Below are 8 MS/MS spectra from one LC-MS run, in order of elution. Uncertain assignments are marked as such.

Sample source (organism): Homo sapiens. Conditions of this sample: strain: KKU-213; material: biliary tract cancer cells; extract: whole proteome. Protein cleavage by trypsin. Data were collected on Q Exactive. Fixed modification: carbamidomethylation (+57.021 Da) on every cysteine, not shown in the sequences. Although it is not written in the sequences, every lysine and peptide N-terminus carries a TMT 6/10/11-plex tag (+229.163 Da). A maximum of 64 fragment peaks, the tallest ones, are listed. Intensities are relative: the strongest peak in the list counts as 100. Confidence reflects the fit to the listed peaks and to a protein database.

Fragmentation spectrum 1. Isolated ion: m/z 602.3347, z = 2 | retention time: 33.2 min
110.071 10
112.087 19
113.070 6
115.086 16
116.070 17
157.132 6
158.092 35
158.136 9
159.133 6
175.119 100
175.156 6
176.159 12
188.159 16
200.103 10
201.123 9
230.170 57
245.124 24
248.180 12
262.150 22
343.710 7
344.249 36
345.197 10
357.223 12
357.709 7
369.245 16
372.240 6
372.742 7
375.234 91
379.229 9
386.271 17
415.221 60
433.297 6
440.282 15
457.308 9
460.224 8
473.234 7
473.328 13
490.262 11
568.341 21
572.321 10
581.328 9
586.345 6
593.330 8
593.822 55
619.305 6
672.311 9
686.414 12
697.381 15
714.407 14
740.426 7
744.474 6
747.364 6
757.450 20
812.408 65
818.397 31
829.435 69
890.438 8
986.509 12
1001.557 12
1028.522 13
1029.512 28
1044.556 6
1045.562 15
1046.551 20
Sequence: RAQEDISR
Certainty: 0.99
Other candidates: none close
Modified residues: only the fixed ones | Precursor error: -1.8 ppm | Intensity explained: 66% | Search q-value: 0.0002
What each peak is:
110.071 10 unassigned
112.087 19 R-NH3 immonium
113.070 6 unassigned
115.086 16 unassigned
116.070 17 unassigned
157.132 6 unassigned
158.092 35 y1-NH3
158.136 9 unassigned
159.133 6 unassigned
175.119 100 y1
175.156 6 unassigned
176.159 12 unassigned
188.159 16 unassigned
200.103 10 int AQ
201.123 9 int IS
230.170 57 intact tag
245.124 24 y2-NH3
248.180 12 unassigned
262.150 22 y2
343.710 7 unassigned
344.249 36 unassigned
345.197 10 unassigned
357.223 12 y3-H2O
357.709 7 b4(2+)
369.245 16 unassigned
372.240 6 unassigned
372.742 7 unassigned
375.234 91 y3
379.229 9 unassigned
386.271 17 b1
415.221 60 b5(2+)
433.297 6 unassigned
440.282 15 b2-NH3
457.308 9 b2
460.224 8 unassigned
473.234 7 y4-NH3
473.328 13 unassigned
490.262 11 y4
568.341 21 b3-NH3
572.321 10 unassigned
581.328 9 unassigned
586.345 6 unassigned
593.330 8 precursor-H2O(2+)
593.822 55 precursor-NH3(2+)
619.305 6 y5
672.311 9 unassigned
686.414 12 a4
697.381 15 b4-NH3
714.407 14 b4
740.426 7 unassigned
744.474 6 unassigned
747.364 6 y6
757.450 20 unassigned
812.408 65 b5-NH3
818.397 31 y7
829.435 69 b5
890.438 8 unassigned
986.509 12 unassigned
1001.557 12 unassigned
1028.522 13 unassigned
1029.512 28 unassigned
1044.556 6 unassigned
1045.562 15 unassigned
1046.551 20 unassigned

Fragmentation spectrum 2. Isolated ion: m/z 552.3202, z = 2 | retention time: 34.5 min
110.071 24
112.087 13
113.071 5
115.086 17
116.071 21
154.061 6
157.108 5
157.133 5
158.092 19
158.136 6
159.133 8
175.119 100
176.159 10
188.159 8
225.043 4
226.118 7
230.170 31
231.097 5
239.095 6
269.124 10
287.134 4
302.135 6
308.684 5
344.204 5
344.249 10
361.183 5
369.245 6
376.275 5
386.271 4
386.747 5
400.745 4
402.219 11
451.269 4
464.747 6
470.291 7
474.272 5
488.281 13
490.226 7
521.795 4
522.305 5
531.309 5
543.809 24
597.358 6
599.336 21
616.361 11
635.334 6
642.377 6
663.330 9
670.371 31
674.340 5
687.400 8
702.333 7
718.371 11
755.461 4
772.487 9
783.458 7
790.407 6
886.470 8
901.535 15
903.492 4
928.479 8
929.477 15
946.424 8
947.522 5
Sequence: RTEALER
Certainty: 0.80
Other candidates: RTEAIER, 0.10
What each peak is under the best match:
110.071 24 unassigned
112.087 13 R-NH3 immonium
113.071 5 unassigned
115.086 17 unassigned
116.071 21 unassigned
154.061 6 unassigned
157.108 5 y1-H2O
157.133 5 unassigned
158.092 19 y1-NH3
158.136 6 unassigned
159.133 8 unassigned
175.119 100 y1
176.159 10 unassigned
188.159 8 unassigned
225.043 4 unassigned
226.118 7 unassigned
230.170 31 intact tag
231.097 5 int TE
239.095 6 unassigned
269.124 10 unassigned
287.134 4 y2-NH3
302.135 6 int TEA
308.684 5 unassigned
344.204 5 b4(2+)
344.249 10 unassigned
361.183 5 unassigned
369.245 6 unassigned
376.275 5 unassigned
386.271 4 b1
386.747 5 unassigned
400.745 4 b5(2+)
402.219 11 unassigned
451.269 4 unassigned
464.747 6 unassigned
470.291 7 b2-NH3
474.272 5 unassigned
488.281 13 y4
490.226 7 unassigned
521.795 4 unassigned
522.305 5 unassigned
531.309 5 unassigned
543.809 24 precursor-NH3(2+)
597.358 6 unassigned
599.336 21 b3-NH3
616.361 11 b3
635.334 6 unassigned
642.377 6 unassigned
663.330 9 unassigned
670.371 31 b4-NH3
674.340 5 unassigned
687.400 8 b4
702.333 7 unassigned
718.371 11 y6
755.461 4 unassigned
772.487 9 unassigned
783.458 7 b5-NH3
790.407 6 unassigned
886.470 8 unassigned
901.535 15 unassigned
903.492 4 unassigned
928.479 8 unassigned
929.477 15 unassigned
946.424 8 unassigned
947.522 5 unassigned

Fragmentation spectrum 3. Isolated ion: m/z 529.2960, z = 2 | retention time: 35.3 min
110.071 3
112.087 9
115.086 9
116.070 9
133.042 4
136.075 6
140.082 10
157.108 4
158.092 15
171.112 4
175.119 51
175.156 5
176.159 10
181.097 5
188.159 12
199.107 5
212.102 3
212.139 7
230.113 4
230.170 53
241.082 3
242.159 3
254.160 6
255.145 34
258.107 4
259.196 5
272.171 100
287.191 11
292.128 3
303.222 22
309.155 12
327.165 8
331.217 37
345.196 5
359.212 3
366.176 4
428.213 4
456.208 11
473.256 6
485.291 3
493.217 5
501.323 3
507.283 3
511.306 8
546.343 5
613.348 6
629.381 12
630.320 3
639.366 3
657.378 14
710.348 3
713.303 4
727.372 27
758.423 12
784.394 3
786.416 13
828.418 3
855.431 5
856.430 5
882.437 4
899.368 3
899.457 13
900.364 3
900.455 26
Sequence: TPTQEPR
Certainty: 0.98
Other candidates: none close
Modified residues: only the fixed ones | Precursor error: +0.7 ppm | Intensity explained: 70% | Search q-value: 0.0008
What each peak is:
110.071 3 unassigned
112.087 9 R-NH3 immonium
115.086 9 unassigned
116.070 9 unassigned
133.042 4 unassigned
136.075 6 unassigned
140.082 10 unassigned
157.108 4 y1-H2O
158.092 15 y1-NH3
171.112 4 int PT-CO
175.119 51 y1
175.156 5 unassigned
176.159 10 unassigned
181.097 5 int PT-H2O
188.159 12 unassigned
199.107 5 int PT
212.102 3 int TQ-H2O
212.139 7 unassigned
230.113 4 int TQ
230.170 53 intact tag
241.082 3 unassigned
242.159 3 unassigned
254.160 6 y2-H2O
255.145 34 y2-NH3
258.107 4 int QE
259.196 5 unassigned
272.171 100 y2
287.191 11 unassigned
292.128 3 unassigned
303.222 22 a1
309.155 12 int PTQ-H2O
327.165 8 int PTQ
331.217 37 b1
345.196 5 unassigned
359.212 3 unassigned
366.176 4 unassigned
428.213 4 unassigned
456.208 11 int PTQE
473.256 6 unassigned
485.291 3 unassigned
493.217 5 unassigned
501.323 3 a3
507.283 3 unassigned
511.306 8 b3-H2O
546.343 5 unassigned
613.348 6 unassigned
629.381 12 a4
630.320 3 y5
639.366 3 b4-H2O
657.378 14 b4
710.348 3 y6-NH3
713.303 4 unassigned
727.372 27 y6
758.423 12 a5
784.394 3 unassigned
786.416 13 b5
828.418 3 unassigned
855.431 5 unassigned
856.430 5 unassigned
882.437 4 unassigned
899.368 3 unassigned
899.457 13 unassigned
900.364 3 unassigned
900.455 26 unassigned

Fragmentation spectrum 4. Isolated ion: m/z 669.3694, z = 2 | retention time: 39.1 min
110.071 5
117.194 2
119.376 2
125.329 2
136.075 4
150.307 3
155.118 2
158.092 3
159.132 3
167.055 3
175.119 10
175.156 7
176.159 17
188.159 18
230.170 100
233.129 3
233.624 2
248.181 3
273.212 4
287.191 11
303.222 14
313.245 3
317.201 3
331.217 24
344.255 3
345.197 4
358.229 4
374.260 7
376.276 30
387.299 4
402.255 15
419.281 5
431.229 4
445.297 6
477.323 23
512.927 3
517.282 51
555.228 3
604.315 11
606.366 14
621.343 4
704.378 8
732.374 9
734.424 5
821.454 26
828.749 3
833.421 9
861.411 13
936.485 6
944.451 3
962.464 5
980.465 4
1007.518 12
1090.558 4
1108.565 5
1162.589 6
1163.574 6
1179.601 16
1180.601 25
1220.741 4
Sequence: TADSQETK
Certainty: 0.99
Other candidates: none close
Modified residues: only the fixed ones | Precursor error: +0.2 ppm | Intensity explained: 63% | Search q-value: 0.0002
What each peak is:
110.071 5 unassigned
117.194 2 unassigned
119.376 2 unassigned
125.329 2 unassigned
136.075 4 unassigned
150.307 3 unassigned
155.118 2 unassigned
158.092 3 unassigned
159.132 3 unassigned
167.055 3 unassigned
175.119 10 unassigned
175.156 7 unassigned
176.159 17 unassigned
188.159 18 unassigned
230.170 100 intact tag
233.129 3 unassigned
233.624 2 unassigned
248.181 3 unassigned
273.212 4 unassigned
287.191 11 unassigned
303.222 14 a1
313.245 3 unassigned
317.201 3 unassigned
331.217 24 b1
344.255 3 unassigned
345.197 4 unassigned
358.229 4 unassigned
374.260 7 a2
376.276 30 y1
387.299 4 unassigned
402.255 15 b2
419.281 5 unassigned
431.229 4 unassigned
445.297 6 unassigned
477.323 23 y2
512.927 3 unassigned
517.282 51 b3
555.228 3 unassigned
604.315 11 b4
606.366 14 y3
621.343 4 unassigned
704.378 8 a5
732.374 9 b5
734.424 5 y4
821.454 26 y5
828.749 3 unassigned
833.421 9 a6
861.411 13 b6
936.485 6 y6
944.451 3 b7-H2O
962.464 5 b7
980.465 4 unassigned
1007.518 12 y7
1090.558 4 unassigned
1108.565 5 unassigned
1162.589 6 unassigned
1163.574 6 unassigned
1179.601 16 unassigned
1180.601 25 unassigned
1220.741 4 unassigned

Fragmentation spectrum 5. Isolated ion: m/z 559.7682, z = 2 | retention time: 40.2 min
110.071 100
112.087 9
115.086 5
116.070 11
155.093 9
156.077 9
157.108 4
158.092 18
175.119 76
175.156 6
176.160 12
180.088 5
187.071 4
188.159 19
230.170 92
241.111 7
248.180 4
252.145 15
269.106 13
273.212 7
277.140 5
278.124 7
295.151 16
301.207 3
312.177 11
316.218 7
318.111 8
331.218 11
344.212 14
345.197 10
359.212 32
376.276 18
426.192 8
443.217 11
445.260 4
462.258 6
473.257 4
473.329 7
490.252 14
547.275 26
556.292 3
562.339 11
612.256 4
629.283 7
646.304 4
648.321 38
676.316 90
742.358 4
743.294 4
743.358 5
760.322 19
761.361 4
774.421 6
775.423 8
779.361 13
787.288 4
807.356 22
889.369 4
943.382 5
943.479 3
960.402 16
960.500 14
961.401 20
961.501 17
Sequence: EMGEMHR
Certainty: 0.99
Other candidates: none close
Modified residues: only the fixed ones | Precursor error: +0.6 ppm | Intensity explained: 68% | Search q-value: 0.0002
What each peak is:
110.071 100 H immonium
112.087 9 R-NH3 immonium
115.086 5 unassigned
116.070 11 unassigned
155.093 9 unassigned
156.077 9 unassigned
157.108 4 y1-H2O
158.092 18 y1-NH3
175.119 76 y1
175.156 6 unassigned
176.160 12 unassigned
180.088 5 unassigned
187.071 4 int GE
188.159 19 unassigned
230.170 92 intact tag
241.111 7 int MH-CO
248.180 4 unassigned
252.145 15 unassigned
269.106 13 int MH
273.212 7 unassigned
277.140 5 unassigned
278.124 7 unassigned
295.151 16 y2-NH3
301.207 3 unassigned
312.177 11 y2
316.218 7 unassigned
318.111 8 int MGE
331.218 11 a1
344.212 14 unassigned
345.197 10 unassigned
359.212 32 b1
376.276 18 unassigned
426.192 8 y3-NH3
443.217 11 y3
445.260 4 unassigned
462.258 6 a2
473.257 4 unassigned
473.329 7 unassigned
490.252 14 b2
547.275 26 b3
556.292 3 unassigned
562.339 11 unassigned
612.256 4 y5-NH3
629.283 7 y5
646.304 4 unassigned
648.321 38 a4
676.316 90 b4
742.358 4 unassigned
743.294 4 y6-NH3
743.358 5 unassigned
760.322 19 y6
761.361 4 unassigned
774.421 6 unassigned
775.423 8 unassigned
779.361 13 a5
787.288 4 unassigned
807.356 22 b5
889.369 4 unassigned
943.382 5 unassigned
943.479 3 unassigned
960.402 16 unassigned
960.500 14 unassigned
961.401 20 unassigned
961.501 17 unassigned

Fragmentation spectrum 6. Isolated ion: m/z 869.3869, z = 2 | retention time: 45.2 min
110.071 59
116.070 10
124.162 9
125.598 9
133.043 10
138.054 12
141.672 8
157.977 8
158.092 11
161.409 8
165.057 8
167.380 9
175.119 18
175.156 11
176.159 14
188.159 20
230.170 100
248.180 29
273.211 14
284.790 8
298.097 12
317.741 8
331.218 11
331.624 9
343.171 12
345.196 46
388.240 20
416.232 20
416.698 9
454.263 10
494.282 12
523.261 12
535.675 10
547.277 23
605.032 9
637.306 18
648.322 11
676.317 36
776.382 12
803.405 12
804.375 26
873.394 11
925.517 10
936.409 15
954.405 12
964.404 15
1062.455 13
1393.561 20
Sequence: DAMEQCHNYNAR
Certainty: 0.99
Other candidates: none close
Modified residues: only the fixed ones | Precursor error: +1.8 ppm | Intensity explained: 63% | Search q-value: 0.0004
What each peak is:
110.071 59 H immonium
116.070 10 unassigned
124.162 9 unassigned
125.598 9 unassigned
133.043 10 C(cam) immonium
138.054 12 unassigned
141.672 8 unassigned
157.977 8 unassigned
158.092 11 y1-NH3
161.409 8 unassigned
165.057 8 unassigned
167.380 9 unassigned
175.119 18 y1
175.156 11 unassigned
176.159 14 unassigned
188.159 20 unassigned
230.170 100 intact tag
248.180 29 unassigned
273.211 14 unassigned
284.790 8 unassigned
298.097 12 int CH
317.741 8 unassigned
331.218 11 unassigned
331.624 9 unassigned
343.171 12 y3-NH3
345.196 46 b1
388.240 20 a2
416.232 20 b2
416.698 9 unassigned
454.263 10 unassigned
494.282 12 unassigned
523.261 12 y4
535.675 10 unassigned
547.277 23 b3
605.032 9 unassigned
637.306 18 y5
648.322 11 a4
676.317 36 b4
776.382 12 a5
803.405 12 unassigned
804.375 26 b5
873.394 11 unassigned
925.517 10 unassigned
936.409 15 a6
954.405 12 unassigned
964.404 15 b6
1062.455 13 y8
1393.561 20 y11

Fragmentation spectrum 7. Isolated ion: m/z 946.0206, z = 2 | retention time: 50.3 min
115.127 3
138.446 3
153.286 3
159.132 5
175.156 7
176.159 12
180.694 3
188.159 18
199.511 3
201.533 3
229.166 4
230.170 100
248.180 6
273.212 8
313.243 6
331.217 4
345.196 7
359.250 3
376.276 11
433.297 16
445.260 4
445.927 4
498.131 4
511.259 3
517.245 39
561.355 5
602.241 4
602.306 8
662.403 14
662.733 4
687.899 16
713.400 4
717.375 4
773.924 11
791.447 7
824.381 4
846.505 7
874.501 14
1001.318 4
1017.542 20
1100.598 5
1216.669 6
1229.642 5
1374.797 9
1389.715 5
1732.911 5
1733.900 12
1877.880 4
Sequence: DGDKPEETQGK
Certainty: 0.99
Other candidates: none close
Modified residues: only the fixed ones | Precursor error: -1.9 ppm | Intensity explained: 64% | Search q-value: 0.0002
What each peak is:
115.127 3 unassigned
138.446 3 unassigned
153.286 3 unassigned
159.132 5 unassigned
175.156 7 unassigned
176.159 12 unassigned
180.694 3 unassigned
188.159 18 unassigned
199.511 3 unassigned
201.533 3 unassigned
229.166 4 unassigned
230.170 100 intact tag
248.180 6 unassigned
273.212 8 unassigned
313.243 6 unassigned
331.217 4 unassigned
345.196 7 b1
359.250 3 y1-NH3
376.276 11 y1
433.297 16 y2
445.260 4 unassigned
445.927 4 unassigned
498.131 4 unassigned
511.259 3 unassigned
517.245 39 b3
561.355 5 y3
602.241 4 unassigned
602.306 8 unassigned
662.403 14 y4
662.733 4 unassigned
687.899 16 y8(2+)
713.400 4 int KPEE
717.375 4 unassigned
773.924 11 y10(2+)
791.447 7 y5
824.381 4 unassigned
846.505 7 a4
874.501 14 b4
1001.318 4 unassigned
1017.542 20 y7
1100.598 5 b6
1216.669 6 unassigned
1229.642 5 b7
1374.797 9 y8
1389.715 5 unassigned
1732.911 5 unassigned
1733.900 12 unassigned
1877.880 4 unassigned

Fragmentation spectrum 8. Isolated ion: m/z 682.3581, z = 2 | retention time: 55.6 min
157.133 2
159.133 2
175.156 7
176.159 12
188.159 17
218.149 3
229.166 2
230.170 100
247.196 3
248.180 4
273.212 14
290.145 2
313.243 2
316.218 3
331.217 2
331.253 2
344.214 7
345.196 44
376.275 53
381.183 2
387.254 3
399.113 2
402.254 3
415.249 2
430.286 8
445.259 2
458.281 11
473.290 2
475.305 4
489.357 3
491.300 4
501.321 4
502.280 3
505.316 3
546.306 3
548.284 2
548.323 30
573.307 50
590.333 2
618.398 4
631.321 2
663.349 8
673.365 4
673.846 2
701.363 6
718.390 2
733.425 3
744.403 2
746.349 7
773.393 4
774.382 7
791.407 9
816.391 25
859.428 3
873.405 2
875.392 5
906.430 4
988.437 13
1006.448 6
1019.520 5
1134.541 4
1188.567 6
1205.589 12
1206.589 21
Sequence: DLDQDGDK
Certainty: 0.99
Other candidates: none close
Modified residues: only the fixed ones | Precursor error: -1.2 ppm | Intensity explained: 66% | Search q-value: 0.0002
What each peak is:
157.133 2 unassigned
159.133 2 unassigned
175.156 7 unassigned
176.159 12 unassigned
188.159 17 unassigned
218.149 3 unassigned
229.166 2 unassigned
230.170 100 intact tag
247.196 3 unassigned
248.180 4 unassigned
273.212 14 unassigned
290.145 2 unassigned
313.243 2 unassigned
316.218 3 unassigned
331.217 2 unassigned
331.253 2 unassigned
344.214 7 unassigned
345.196 44 b1
376.275 53 y1
381.183 2 unassigned
387.254 3 unassigned
399.113 2 unassigned
402.254 3 unassigned
415.249 2 unassigned
430.286 8 a2
445.259 2 unassigned
458.281 11 b2
473.290 2 y2-H2O
475.305 4 unassigned
489.357 3 unassigned
491.300 4 y2
501.321 4 unassigned
502.280 3 unassigned
505.316 3 unassigned
546.306 3 unassigned
548.284 2 unassigned
548.323 30 y3
573.307 50 b3
590.333 2 unassigned
618.398 4 unassigned
631.321 2 unassigned
663.349 8 y4
673.365 4 a4
673.846 2 precursor-NH3(2+)
701.363 6 b4
718.390 2 unassigned
733.425 3 unassigned
744.403 2 unassigned
746.349 7 unassigned
773.393 4 y5-H2O
774.382 7 y5-NH3
791.407 9 y5
816.391 25 b5
859.428 3 unassigned
873.405 2 b6
875.392 5 unassigned
906.430 4 y6
988.437 13 b7
1006.448 6 unassigned
1019.520 5 y7
1134.541 4 unassigned
1188.567 6 unassigned
1205.589 12 unassigned
1206.589 21 unassigned